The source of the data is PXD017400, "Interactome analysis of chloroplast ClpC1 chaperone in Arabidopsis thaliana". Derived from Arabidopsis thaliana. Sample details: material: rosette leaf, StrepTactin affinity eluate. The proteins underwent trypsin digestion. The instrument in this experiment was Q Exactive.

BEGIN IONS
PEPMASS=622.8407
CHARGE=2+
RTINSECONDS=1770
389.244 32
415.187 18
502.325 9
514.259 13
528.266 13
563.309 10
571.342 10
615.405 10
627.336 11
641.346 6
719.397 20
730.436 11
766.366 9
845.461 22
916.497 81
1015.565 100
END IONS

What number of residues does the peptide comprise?
It has 11 residues.

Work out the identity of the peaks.
y3: 389.244
y4: 502.325
y5: 615.405
y6: 730.436
y7: 845.461
y8: 916.497
y9: 1015.565
y10-H2O^2+: 563.309

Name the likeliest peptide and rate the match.
TQVADDLILEK
Probability correct: 99%
Lower-ranked matches: -

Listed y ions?
y3, y4, y5, y6, y7, y8 and y9.

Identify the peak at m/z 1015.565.
Ion: y9. m/z: 1015.565. Corresponds to the last 9 residues (VADDLILEK), charge 1+.

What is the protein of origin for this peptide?
Delta-1-pyrroline-5-carboxylate synthase B (P5CSB, P54888), residues 390 to 400; number of other genes with the same peptide: 2.

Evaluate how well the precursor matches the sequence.
The m/z calculates to 622.8403, so the error is +0.7 ppm.